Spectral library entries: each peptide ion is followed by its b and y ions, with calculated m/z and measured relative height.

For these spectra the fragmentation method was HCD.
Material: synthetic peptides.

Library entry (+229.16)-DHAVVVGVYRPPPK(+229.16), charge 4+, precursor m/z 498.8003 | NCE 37
241.632 : 54.0 (b2++) / 277.150 : 69.0 (b3++)
285.694 : 4.0 (y3++) / 326.684 : 36.0 (b4++)
334.221 : 11.0 (y4++) / 345.197 : 13.0 (b1)
376.219 : 8.0 (b5++) / 376.276 : 7.0 (y1)
412.271 : 2.0 (y5++) / 454.264 : 8.0 (b7++)
473.328 : 12.0 (y2) / 482.256 : 61.0 (b2)
493.803 : 9.0 (y6++) / 543.337 : 10.0 (y7++)
553.293 : 64.0 (b3) / 570.381 : 13.0 (y3)
571.848 : 100.0 (y8++) / 621.382 : 89.0 (y9++)
652.362 : 27.0 (b4) / 667.434 : 35.0 (y4)
670.916 : 63.0 (y10++) / 720.450 : 11.0 (y11++)
751.430 : 6.0 (b5) / 755.969 : 1.0 (y12++)
1142.688 : 1.0 (y8)

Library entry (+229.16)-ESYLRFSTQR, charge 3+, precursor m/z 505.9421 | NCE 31
175.119 : 100.0 (y1) / 439.750 : 66.7 (b5++)
579.307 : 33.3 (y9++) / 607.324 : 33.3 (b8++)
609.308 : 66.7 (b3) / 638.326 : 66.7 (y5)
671.354 : 100.0 (b9++)

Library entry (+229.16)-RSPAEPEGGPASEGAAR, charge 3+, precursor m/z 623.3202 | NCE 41
175.119 : 45.0 (y1) / 193.639 : 10.0 (b1++)
237.155 : 11.0 (b2++) / 246.156 : 6.0 (y2)
285.682 : 2.0 (b3++) / 317.193 : 4.0 (y3)
321.200 : 23.0 (b4++) / 374.215 : 61.0 (y4)
379.693 : 17.0 (y8++) / 385.722 : 100.0 (b5++)
386.271 : 14.0 (b1) / 408.204 : 2.0 (y9++)
434.248 : 35.0 (b6++) / 473.303 : 7.0 (b2)
498.769 : 37.0 (b7++) / 503.257 : 17.0 (y5)
527.280 : 23.0 (b8++) / 549.762 : 9.0 (y12++)
555.791 : 46.0 (b9++) / 570.356 : 2.0 (b3)
590.289 : 56.0 (y6) / 604.317 : 13.0 (b10++)
639.836 : 18.0 (b11++) / 641.393 : 14.0 (b4)
661.326 : 41.0 (y7) / 683.352 : 10.0 (b12++)
698.329 : 2.0 (y15++) / 747.873 : 8.0 (b13++)
758.379 : 35.0 (y8) / 770.436 : 37.0 (b5)
776.384 : 14.0 (b14++) / 811.902 : 3.0 (b15++)
815.401 : 18.0 (y9) / 847.421 : 2.0 (b16++)
872.422 : 66.0 (y10) / 996.531 : 5.0 (b7)
1001.465 : 21.0 (y11) / 1053.553 : 4.0 (b8)
1098.517 : 34.0 (y12) / 1110.574 : 9.0 (b9)
1227.560 : 1.0 (y13) / 1395.650 : 2.0 (y15)

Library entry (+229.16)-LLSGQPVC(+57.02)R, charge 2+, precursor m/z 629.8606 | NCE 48
175.119 : 77.0 (y1) / 335.150 : 19.0 (y2)
343.254 : 100.0 (b1) / 434.218 : 6.0 (y3)
456.338 : 54.0 (b2) / 531.271 : 27.0 (y4)
543.370 : 42.0 (b3) / 600.392 : 46.0 (b4)
716.351 : 10.0 (y6) / 728.450 : 55.0 (b5)
803.383 : 13.0 (y7) / 916.467 : 11.0 (y8)

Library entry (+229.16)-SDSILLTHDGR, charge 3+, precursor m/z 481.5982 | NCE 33
175.119 : 5.0 (y1) / 232.140 : 53.0 (y2)
242.617 : 30.0 (y4++) / 293.141 : 24.0 (y5++)
317.202 : 2.0 (b1) / 347.167 : 26.0 (y3)
349.683 : 5.0 (y6++) / 406.225 : 4.0 (y7++)
432.229 : 21.0 (b2) / 484.226 : 37.0 (y4)
519.261 : 79.0 (b3) / 585.274 : 71.0 (y5)
632.345 : 100.0 (b4) / 698.358 : 40.0 (y6)
745.429 : 53.0 (b5) / 811.442 : 12.0 (y7)
858.513 : 8.0 (b6) / 959.561 : 1.0 (b7)

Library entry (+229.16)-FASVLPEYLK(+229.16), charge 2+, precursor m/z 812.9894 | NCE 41
376.276 : 54.0 (y1) / 377.239 : 45.0 (b1)
448.276 : 40.0 (b2) / 489.360 : 24.0 (y2)
496.305 : 2.0 (y6++) / 535.308 : 100.0 (b3)
634.376 : 65.0 (b4) / 652.423 : 25.0 (y3)
747.460 : 38.0 (b5) / 781.466 : 6.0 (y4)
878.518 : 53.0 (y5) / 973.556 : 6.0 (b7)
991.603 : 10.0 (y6) / 1090.671 : 2.0 (y7)
1136.619 : 2.0 (b8) / 1177.703 : 3.0 (y8)
1248.740 : 2.0 (y9)

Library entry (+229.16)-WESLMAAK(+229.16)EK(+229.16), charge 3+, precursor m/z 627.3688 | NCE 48
376.276 : 100.0 (y1) / 416.250 : 68.0 (b1)
431.792 : 4.0 (y3++) / 467.310 : 8.0 (y4++)
502.829 : 10.0 (y5++) / 505.318 : 53.0 (y2)
545.292 : 74.0 (b2) / 568.349 : 5.0 (y6++)
624.891 : 4.0 (y7++) / 632.324 : 92.0 (b3)
668.407 : 11.0 (y8++) / 688.394 : 3.0 (b8++)
732.928 : 5.0 (y9++) / 745.408 : 59.0 (b4)
862.576 : 5.0 (y3) / 876.449 : 43.0 (b5)
933.613 : 13.0 (y4) / 947.486 : 30.0 (b6)
1004.650 : 13.0 (y5) / 1018.523 : 13.0 (b7)
1135.691 : 7.0 (y6)

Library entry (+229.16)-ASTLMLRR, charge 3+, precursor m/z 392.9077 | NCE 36
175.119 : 100.0 (y1) / 301.207 : 17.0 (b1)
331.220 : 4.0 (y2) / 344.718 : 3.0 (y5++)
388.239 : 32.0 (b2) / 438.758 : 16.0 (y7++)
444.304 : 5.0 (y3) / 489.287 : 63.0 (b3)
575.345 : 6.0 (y4) / 602.371 : 23.0 (b4)
688.429 : 5.0 (y5) / 733.412 : 8.0 (b5)
846.496 : 4.0 (b6) / 876.508 : 4.0 (y7)

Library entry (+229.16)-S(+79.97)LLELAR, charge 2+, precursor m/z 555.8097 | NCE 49
175.119 : 100.0 (y1) / 246.156 : 13.0 (y2)
359.240 : 33.0 (y3) / 397.169 : 11.0 (b1)
488.283 : 10.0 (y4) / 510.253 : 3.0 (b2)
601.367 : 10.0 (y5) / 623.337 : 7.0 (b3)
714.451 : 7.0 (y6) / 752.379 : 5.0 (b4)

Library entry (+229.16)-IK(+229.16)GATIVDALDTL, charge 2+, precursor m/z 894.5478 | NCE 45
132.102 : 7.1 (y1) / 233.150 : 10.6 (y2)
343.254 : 17.6 (b1) / 521.855 : 44.7 (b6++)
571.389 : 16.5 (b7++) / 628.903 : 100.0 (b8++)
664.421 : 3.5 (b9++) / 700.512 : 8.2 (b2)
757.534 : 9.4 (b3) / 828.571 : 14.1 (b4)
929.618 : 17.6 (b5) / 1042.703 : 4.7 (b6)
1141.771 : 2.4 (b7) / 1256.798 : 8.2 (b8)

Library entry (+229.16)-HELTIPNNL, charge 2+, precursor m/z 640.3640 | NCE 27
246.145 : 6.0 (y2) / 355.705 : 3.0 (b4++)
360.188 : 3.0 (y3) / 367.229 : 1.0 (b1)
457.241 : 86.0 (y4) / 460.774 : 1.0 (b6++)
496.272 : 4.0 (b2) / 517.795 : 5.0 (b7++)
570.325 : 3.0 (y5) / 574.817 : 9.0 (b8++)
609.356 : 7.0 (b3) / 710.403 : 23.0 (b4)
823.488 : 100.0 (b5) / 1034.583 : 5.0 (b7)

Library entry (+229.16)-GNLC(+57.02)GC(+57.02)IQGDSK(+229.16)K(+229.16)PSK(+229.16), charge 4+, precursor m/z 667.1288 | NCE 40
287.192 : 19.0 (b1) / 376.276 : 67.0 (y1)
401.235 : 59.0 (b2) / 425.630 : 6.0 (y5+++)
454.641 : 88.0 (y6+++) / 459.313 : 16.0 (y4++)
463.308 : 14.0 (y2) / 511.990 : 13.0 (y8+++)
514.319 : 58.0 (b3) / 554.677 : 11.0 (y9+++)
560.361 : 100.0 (y3) / 592.371 : 10.0 (y10+++)
674.349 : 41.0 (b4) / 681.458 : 67.0 (y6++)
702.718 : 12.0 (b13+++) / 731.371 : 60.0 (b5)
738.971 : 14.0 (y7++) / 767.482 : 67.0 (y8++)
831.511 : 73.0 (y9++) / 874.945 : 10.0 (b12++)
888.053 : 23.0 (y10++) / 891.401 : 70.0 (b6)
917.618 : 9.0 (y4) / 968.069 : 8.0 (y11++)
996.579 : 23.0 (y12++) / 1004.485 : 16.0 (b7)
1076.595 : 16.0 (y13++) / 1304.593 : 38.0 (b10)

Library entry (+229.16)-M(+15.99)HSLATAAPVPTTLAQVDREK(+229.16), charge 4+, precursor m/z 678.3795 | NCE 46
257.636 : 36.4 (b2++) / 301.152 : 100.0 (b3++)
331.213 : 23.9 (y3++) / 335.196 : 4.5 (y6+++)
357.694 : 47.7 (b4++) / 376.276 : 51.1 (y1)
377.206 : 13.6 (b1) / 388.727 : 4.5 (y4++)
393.212 : 50.0 (b5++) / 443.736 : 11.4 (b6++)
479.255 : 8.0 (b7++) / 502.290 : 4.5 (y6++)
505.318 : 15.9 (y2) / 514.265 : 28.4 (b2)
514.773 : 2.3 (b8++) / 529.309 : 2.3 (y12+++)
537.809 : 12.5 (y7++) / 594.351 : 10.2 (y8++)
601.297 : 33.0 (b3) / 644.875 : 20.5 (y9++)
661.419 : 22.7 (y3) / 695.399 : 25.0 (y10++)
714.381 : 14.8 (b4) / 743.925 : 84.1 (y11++)
776.446 : 4.5 (y4) / 785.418 : 9.1 (b5)
793.459 : 5.7 (y12++) / 841.986 : 4.5 (y13++)
875.515 : 11.4 (y5) / 877.504 : 3.4 (y14++)
886.465 : 5.7 (b6) / 957.503 : 4.5 (b7)
1003.573 : 8.0 (y6) / 1028.540 : 3.4 (b8)
1074.610 : 17.0 (y7) / 1187.695 : 8.0 (y8)
1288.742 : 6.8 (y9) / 1389.790 : 4.5 (y10)
1486.843 : 14.8 (y11)

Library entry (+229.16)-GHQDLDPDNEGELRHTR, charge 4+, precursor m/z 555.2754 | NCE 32
175.119 : 24.0 (y1) / 212.629 : 10.0 (b2++)
276.167 : 4.0 (y2) / 276.658 : 18.0 (b3++)
287.192 : 9.0 (b1) / 290.163 : 1.0 (y7+++)
334.172 : 79.0 (b4++) / 341.709 : 9.0 (y5++)
390.714 : 5.0 (b5++) / 413.226 : 8.0 (y3)
424.251 : 40.0 (b2) / 434.741 : 13.0 (y7++)
441.885 : 6.0 (y11+++) / 448.227 : 15.0 (b6++)
499.262 : 4.0 (y8++) / 552.309 : 6.0 (b3)
556.284 : 100.0 (y9++) / 613.797 : 14.0 (y10++)
662.324 : 93.0 (y11++) / 667.336 : 13.0 (b4)
682.411 : 1.0 (y5) / 704.321 : 2.0 (b11++)
719.837 : 7.0 (y12++) / 776.379 : 5.0 (y13++)
780.420 : 2.0 (b5) / 833.893 : 2.0 (y14++)
868.475 : 2.0 (y7) / 895.447 : 10.0 (b6)